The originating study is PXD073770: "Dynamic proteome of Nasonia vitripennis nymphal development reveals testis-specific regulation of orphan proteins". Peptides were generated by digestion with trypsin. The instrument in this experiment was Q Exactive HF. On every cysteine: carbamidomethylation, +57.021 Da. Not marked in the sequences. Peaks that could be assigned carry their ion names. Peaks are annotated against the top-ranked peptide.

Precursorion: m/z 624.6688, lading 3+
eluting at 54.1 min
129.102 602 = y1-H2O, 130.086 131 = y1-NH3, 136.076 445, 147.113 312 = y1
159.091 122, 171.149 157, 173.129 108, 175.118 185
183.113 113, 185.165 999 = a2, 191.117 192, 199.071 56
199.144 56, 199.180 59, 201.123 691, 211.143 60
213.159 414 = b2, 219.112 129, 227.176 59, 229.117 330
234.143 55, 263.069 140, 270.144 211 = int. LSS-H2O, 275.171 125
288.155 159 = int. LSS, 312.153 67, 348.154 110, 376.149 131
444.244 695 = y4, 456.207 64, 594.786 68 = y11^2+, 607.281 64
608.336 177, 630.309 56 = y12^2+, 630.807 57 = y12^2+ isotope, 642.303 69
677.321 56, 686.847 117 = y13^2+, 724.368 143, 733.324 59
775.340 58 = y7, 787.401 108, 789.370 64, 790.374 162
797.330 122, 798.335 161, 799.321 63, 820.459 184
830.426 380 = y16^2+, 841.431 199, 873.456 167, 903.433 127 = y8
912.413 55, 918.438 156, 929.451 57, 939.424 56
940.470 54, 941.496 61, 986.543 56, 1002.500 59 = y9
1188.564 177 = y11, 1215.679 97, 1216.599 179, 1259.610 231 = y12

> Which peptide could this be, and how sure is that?
VLSSLIAGEVKESDPAEK
P(correct): 99%

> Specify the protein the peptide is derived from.
Cystathionine beta-synthase (100115316, A0A7M7GAW2), residues 425 to 442.